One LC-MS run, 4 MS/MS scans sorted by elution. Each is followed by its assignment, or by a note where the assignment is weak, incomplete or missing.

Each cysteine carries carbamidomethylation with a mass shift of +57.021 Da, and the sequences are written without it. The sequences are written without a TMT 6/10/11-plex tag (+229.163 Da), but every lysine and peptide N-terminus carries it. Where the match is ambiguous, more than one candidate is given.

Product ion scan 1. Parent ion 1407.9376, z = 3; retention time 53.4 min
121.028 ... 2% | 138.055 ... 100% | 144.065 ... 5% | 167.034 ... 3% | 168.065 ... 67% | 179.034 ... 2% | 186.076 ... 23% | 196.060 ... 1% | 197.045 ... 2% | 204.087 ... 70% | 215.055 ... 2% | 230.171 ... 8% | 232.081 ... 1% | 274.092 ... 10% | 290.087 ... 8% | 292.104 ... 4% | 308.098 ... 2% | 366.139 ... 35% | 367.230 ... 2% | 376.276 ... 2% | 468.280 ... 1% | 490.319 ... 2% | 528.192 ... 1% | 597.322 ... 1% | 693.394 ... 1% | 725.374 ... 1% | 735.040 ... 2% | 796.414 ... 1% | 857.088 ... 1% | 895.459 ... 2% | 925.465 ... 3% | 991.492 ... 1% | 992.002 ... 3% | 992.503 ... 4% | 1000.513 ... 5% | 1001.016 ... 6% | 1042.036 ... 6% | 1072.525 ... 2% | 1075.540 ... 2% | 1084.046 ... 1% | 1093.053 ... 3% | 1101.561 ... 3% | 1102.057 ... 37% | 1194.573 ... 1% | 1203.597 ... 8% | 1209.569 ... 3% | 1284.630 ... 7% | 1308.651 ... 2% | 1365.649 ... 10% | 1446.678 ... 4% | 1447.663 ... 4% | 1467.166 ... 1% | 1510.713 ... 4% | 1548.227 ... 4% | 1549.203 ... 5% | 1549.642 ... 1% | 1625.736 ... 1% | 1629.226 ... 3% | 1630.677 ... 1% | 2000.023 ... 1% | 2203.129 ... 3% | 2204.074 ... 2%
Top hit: HTEQAEFHVSDN(HexNAc4Hex5NeuAc1NeuGc1)K via the M+1 peak (prob. 0.90)
Explained intensity: 87%; Backbone bonds with an ion: 10 of 12; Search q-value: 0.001; Measured neutral mass: 4220.791 Da (M+1 peak)
Ion assignments:
138.055 → oxonium HexNAc fragment
204.087 → oxonium HexNAc
168.065 → oxonium HexNAc-2H2O
1102.057 → Y1++
366.139 → oxonium HexHexNAc
186.076 → oxonium HexNAc-H2O
274.092 → oxonium NeuAc-H2O
1365.649 → Y4++
1203.597 → Y2++
230.171 → cleaved tag
290.087 → oxonium NeuGc-H2O
1284.630 → Y3++
1001.016 → Y0++ M+1
144.065 → oxonium HexNAc fragment
1000.513 → Y0++
1446.678 → Y5++
292.104 → oxonium NeuAc
1510.713 → b11
925.465 → b6
2203.129 → Y1
308.098 → oxonium NeuGc
1308.651 → b9
367.230 → b1
1072.525 → b7
735.040 → Y1+++
490.319 → y2
376.276 → y1
796.414 → b5
528.192 → oxonium Hex2HexNAc
725.374 → b4
597.322 → b3
468.280 → b2
2000.023 → Y0

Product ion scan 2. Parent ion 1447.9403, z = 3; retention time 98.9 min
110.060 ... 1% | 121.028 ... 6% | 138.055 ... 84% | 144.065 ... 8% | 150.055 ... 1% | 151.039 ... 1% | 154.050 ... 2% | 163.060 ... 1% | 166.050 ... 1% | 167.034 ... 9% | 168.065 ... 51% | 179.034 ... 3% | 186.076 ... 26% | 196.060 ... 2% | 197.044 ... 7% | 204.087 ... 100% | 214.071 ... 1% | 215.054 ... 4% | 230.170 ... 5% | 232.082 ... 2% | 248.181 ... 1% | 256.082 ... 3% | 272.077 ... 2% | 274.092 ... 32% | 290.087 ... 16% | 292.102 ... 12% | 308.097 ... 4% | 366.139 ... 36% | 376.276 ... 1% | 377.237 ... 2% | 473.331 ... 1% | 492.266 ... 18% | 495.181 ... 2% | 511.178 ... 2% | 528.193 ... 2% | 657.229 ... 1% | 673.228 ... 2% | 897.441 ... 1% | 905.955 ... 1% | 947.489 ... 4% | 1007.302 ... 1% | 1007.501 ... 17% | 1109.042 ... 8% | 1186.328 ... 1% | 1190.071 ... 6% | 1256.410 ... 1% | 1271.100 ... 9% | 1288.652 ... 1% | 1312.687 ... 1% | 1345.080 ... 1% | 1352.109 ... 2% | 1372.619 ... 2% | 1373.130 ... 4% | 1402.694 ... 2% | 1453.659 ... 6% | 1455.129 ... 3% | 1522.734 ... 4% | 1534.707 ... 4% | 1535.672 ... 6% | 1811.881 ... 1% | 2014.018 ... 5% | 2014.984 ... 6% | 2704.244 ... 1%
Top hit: not identified
Measured neutral mass: 4340.799 Da

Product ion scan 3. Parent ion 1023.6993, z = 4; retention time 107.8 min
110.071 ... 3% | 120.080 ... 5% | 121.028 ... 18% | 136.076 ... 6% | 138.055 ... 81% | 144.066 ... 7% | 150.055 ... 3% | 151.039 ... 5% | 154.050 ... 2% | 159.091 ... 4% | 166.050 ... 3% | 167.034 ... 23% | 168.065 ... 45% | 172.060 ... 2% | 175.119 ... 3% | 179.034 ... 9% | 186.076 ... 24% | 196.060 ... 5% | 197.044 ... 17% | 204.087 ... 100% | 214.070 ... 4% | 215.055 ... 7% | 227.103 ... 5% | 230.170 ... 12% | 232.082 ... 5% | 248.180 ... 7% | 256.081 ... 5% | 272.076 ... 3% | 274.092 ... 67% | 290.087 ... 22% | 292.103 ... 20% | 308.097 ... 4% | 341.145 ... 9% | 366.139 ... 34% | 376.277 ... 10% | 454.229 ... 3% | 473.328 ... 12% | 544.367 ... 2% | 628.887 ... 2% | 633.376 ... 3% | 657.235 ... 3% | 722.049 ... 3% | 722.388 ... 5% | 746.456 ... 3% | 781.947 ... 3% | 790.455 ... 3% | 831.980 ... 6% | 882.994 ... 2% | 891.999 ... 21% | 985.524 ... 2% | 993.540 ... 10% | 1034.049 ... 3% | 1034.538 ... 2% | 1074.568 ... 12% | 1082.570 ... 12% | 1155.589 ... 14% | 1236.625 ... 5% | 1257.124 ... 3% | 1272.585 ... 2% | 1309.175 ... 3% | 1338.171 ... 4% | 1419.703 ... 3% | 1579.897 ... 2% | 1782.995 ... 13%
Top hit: FN(HexNAc4Hex5NeuAc2NeuGc1)LTEIQEK (prob. 0.90)
Explained intensity: 70%; Backbone bonds with an ion: 3 of 8; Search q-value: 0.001; Measured neutral mass: 4090.768 Da
Ion assignments:
204.087 → oxonium HexNAc
138.055 → oxonium HexNAc fragment
274.092 → oxonium NeuAc-H2O
168.065 → oxonium HexNAc-2H2O
366.139 → oxonium HexHexNAc
186.076 → oxonium HexNAc-H2O
290.087 → oxonium NeuGc-H2O
891.999 → Y1++
292.103 → oxonium NeuAc
1155.589 → Y4++
1782.995 → Y1
1074.568 → Y3++
230.170 → cleaved tag
376.277 → y1
993.540 → Y2++
144.066 → oxonium HexNAc fragment
1236.625 → Y5++
120.080 → imm F
308.097 → oxonium NeuGc
790.455 → Y0++
633.376 → y3
657.235 → oxonium HexHexNAcNeuAc
746.456 → y4
1579.897 → Y0

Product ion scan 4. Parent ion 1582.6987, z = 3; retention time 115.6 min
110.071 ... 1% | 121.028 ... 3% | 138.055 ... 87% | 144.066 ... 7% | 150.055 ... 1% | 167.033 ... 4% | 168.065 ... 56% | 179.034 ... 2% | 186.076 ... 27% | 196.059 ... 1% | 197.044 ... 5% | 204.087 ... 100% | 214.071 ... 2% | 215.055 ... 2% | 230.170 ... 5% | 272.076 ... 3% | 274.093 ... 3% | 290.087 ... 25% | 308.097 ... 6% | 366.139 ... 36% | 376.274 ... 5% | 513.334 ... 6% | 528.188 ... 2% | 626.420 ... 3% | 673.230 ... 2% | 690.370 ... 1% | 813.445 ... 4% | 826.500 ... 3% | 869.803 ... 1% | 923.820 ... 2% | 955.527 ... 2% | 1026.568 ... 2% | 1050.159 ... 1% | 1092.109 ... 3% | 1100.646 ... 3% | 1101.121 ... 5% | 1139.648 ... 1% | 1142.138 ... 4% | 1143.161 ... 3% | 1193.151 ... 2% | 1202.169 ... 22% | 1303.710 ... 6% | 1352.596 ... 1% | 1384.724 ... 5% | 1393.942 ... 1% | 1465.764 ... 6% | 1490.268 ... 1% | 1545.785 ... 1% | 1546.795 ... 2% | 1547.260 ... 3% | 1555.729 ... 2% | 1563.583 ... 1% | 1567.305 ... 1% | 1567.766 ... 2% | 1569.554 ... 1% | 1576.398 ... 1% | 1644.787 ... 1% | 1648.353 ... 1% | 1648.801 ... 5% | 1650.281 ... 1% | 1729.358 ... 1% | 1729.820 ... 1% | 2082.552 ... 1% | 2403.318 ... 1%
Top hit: GLGFN(HexNAc4Hex5NeuGc3)LTELAEAEIHK via the M+2 peak (prob. 0.90)
Explained intensity: 83%; Backbone bonds with an ion: 7 of 15; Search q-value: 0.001; Protein's organism: Bos taurus; Measured neutral mass: 4745.074 Da (M+2 peak)
Ion assignments:
204.087 → oxonium HexNAc
138.055 → oxonium HexNAc fragment
168.065 → oxonium HexNAc-2H2O
366.139 → oxonium HexHexNAc
186.076 → oxonium HexNAc-H2O
290.087 → oxonium NeuGc-H2O
1202.169 → Y1++
144.066 → oxonium HexNAc fragment
1465.764 → Y4++
308.097 → oxonium NeuGc
513.334 → y2
1303.710 → Y2++
230.170 → cleaved tag
1384.724 → Y3++
376.274 → y1
826.500 → y5
626.420 → y3
955.527 → y6
528.188 → oxonium Hex2HexNAc
1546.795 → Y5++
1026.568 → y7
2403.318 → Y1
1139.648 → y8
110.071 → imm H

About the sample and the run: organism=Bos taurus. The study asked whether the serum proteome of dairy cows reveals biomarkers of retained placenta. Serum collected 12-24 h after calving from 9 cows with retained placenta and 6 with physiologic puerperium was compared by TMT-labelled LC-MS/MS, with each run holding five samples plus a pooled internal standard. Cleaved with trypsin. MS/MS acquired on Q Exactive.